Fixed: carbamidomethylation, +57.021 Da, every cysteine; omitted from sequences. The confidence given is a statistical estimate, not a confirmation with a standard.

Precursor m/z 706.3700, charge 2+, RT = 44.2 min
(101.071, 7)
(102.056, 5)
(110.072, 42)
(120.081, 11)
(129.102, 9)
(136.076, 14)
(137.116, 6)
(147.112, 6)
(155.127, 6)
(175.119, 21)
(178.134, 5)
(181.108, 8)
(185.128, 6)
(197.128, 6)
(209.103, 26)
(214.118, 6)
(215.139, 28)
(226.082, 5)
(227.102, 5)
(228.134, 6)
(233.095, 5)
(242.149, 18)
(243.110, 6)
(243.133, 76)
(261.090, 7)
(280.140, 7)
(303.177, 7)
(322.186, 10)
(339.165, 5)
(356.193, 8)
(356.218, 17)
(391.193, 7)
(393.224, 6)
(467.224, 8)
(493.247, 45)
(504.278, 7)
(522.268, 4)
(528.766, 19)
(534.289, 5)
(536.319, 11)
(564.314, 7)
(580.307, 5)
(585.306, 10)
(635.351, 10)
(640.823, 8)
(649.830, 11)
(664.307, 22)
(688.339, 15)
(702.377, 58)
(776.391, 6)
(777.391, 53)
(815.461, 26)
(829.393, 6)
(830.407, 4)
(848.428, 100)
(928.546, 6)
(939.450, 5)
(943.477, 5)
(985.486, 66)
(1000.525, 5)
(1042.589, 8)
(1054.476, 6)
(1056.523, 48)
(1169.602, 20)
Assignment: IEIAHALCLSER - very high, 99%
PTMs: only the fixed ones | Formula: C60H102N18O19S | Monoisotopic mass: 1410.7289 Da | Precursor error: -2.5 ppm | Neutral mass: 1410.725 Da
Fragment ions:
E immonium: 102.056
H immonium: 110.072
y1: 175.119
AH-CO internal: 181.108
IA internal: 185.128
AH internal: 209.103
a2: 215.139
b2: 243.133
AHA internal: 280.140
IAH internal: 322.186
b3: 356.218
y3: 391.193
IAHA internal: 393.224
y8++: 493.247
y4: 504.278
y9++: 528.766
a5: 536.319
b5: 564.314
y10++: 585.306
b6: 635.351
y11-H2O++: 640.823
y11++: 649.830
y5: 664.307
y6: 777.391
y7: 848.428
y8: 985.486
y9: 1056.523
y10: 1169.602

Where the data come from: Sample from Homo sapiens. Experimental condition: strain: HEK293; material: cells; extract: total proteome; method: SILAC labelling; fraction: 09. Digest: trypsin. The fragmentation method was HCD.